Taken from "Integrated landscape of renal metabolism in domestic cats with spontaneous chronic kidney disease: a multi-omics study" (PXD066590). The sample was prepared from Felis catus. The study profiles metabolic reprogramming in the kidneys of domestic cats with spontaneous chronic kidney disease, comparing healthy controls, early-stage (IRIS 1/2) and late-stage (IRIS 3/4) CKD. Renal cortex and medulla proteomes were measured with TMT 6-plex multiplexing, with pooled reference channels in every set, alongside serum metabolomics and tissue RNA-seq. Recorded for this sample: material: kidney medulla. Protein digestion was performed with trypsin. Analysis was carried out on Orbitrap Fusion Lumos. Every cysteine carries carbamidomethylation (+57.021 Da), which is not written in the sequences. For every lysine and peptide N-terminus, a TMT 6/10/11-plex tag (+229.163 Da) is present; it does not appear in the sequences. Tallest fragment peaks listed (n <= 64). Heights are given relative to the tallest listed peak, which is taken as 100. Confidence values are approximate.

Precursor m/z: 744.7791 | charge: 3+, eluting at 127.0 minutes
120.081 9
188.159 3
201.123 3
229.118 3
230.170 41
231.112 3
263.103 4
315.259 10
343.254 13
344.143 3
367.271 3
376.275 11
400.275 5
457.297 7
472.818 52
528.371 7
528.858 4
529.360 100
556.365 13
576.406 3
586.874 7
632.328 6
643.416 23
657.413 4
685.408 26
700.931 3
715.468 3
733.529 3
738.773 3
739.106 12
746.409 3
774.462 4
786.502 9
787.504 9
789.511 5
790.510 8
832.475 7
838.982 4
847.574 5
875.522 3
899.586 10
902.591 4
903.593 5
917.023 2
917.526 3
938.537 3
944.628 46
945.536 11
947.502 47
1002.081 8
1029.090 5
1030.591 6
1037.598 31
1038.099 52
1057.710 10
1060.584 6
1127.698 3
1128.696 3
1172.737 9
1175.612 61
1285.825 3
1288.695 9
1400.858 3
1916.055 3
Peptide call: no confident match
Observed mass: 2231.315 Da